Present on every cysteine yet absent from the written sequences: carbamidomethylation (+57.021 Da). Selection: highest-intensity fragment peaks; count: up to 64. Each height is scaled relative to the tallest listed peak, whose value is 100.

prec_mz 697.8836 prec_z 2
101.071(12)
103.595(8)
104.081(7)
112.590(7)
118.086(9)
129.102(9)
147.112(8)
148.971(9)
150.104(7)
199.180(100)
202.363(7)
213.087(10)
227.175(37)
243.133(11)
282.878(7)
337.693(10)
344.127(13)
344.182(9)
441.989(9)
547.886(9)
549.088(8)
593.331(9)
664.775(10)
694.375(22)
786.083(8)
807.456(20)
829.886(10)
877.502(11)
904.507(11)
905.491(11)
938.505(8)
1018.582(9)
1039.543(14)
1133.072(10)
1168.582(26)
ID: IIETMITDAFLK
Reliability: 0.99
Other possibilities: -
Modified residues: none | Chemical formula: C64H107N13O19S | Calculated mass: 1393.7527 Da | Precursor mass error: -0.0 ppm | Backbone bonds with an ion: 7 of 11 | Organism: Sparus aurata | Observed mass: 1393.753 Da | Residues whose order the peaks leave open: D8-L11
Assigned peaks:
199.180,a2
227.175,b2
1168.582,y10
694.375,y6
807.456,y7
1039.543,y9
243.133,IE internal
593.331,y5
129.102,y1-H2O
344.182,IET internal
938.505,y8
147.112,y1

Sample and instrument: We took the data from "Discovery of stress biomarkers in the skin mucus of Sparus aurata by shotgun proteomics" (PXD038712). The sample was prepared from Sparus aurata. Digested with trypsin. MS used: Q Exactive.